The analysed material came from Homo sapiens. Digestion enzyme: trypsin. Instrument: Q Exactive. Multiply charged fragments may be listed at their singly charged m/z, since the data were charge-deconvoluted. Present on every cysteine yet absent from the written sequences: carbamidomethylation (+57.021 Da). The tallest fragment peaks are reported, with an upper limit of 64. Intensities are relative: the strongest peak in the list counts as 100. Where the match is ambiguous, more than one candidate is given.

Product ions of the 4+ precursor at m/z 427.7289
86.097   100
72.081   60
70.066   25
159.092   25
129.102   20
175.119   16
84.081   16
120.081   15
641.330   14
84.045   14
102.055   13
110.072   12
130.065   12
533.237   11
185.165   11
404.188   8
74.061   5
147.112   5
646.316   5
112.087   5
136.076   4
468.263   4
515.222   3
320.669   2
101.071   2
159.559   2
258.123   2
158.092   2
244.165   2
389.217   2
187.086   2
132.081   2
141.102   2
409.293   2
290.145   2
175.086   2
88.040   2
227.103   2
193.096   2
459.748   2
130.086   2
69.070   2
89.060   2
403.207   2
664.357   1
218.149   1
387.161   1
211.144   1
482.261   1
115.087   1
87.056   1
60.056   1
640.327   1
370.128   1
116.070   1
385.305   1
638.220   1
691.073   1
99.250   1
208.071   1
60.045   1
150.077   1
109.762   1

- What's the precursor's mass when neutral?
  1706.886 Da = 4 × (m/z − 1.00728).

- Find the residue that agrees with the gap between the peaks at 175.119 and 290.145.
  Subtraction gives 115.026, which matches the residue mass of aspartate (D) (115.027).

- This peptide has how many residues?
  Its length is 14 residues.

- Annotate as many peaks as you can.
  175.119 [y1]; 290.145 [y2]; 404.188 [y3]; 646.316 [y5]; 664.357 [b6]; 482.261 [b8^2]; 158.092 [y1-NH3]; 387.161 [y3-NH3]; 515.222 [y4-H2O]; 211.144 [b2-NH3]; 72.081 [V immonium]; 84.045 [E-H2O immonium]; 84.081 [K-NH3 immonium]; 86.097 [L/I immonium]; 87.056 [N immonium]; 88.040 [D immonium]; 101.071 [Q immonium]; 102.055 [E immonium]; 110.072 [H immonium]; 112.087 [R-NH3 immonium]; 159.092 [W immonium]

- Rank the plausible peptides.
  VKHNGQIWVLENDR
Match confidence: very high

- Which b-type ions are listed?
  b6 and b8.

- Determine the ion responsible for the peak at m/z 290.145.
  That's y2 at m/z 290.145, in other words the last 2 residues (DR), charge 1+.

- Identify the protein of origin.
  Protein kinase C-binding protein NELL2 (NELL2, Q99435), residues 646 to 659.

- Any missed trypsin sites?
  1; cleavage was missed after K2.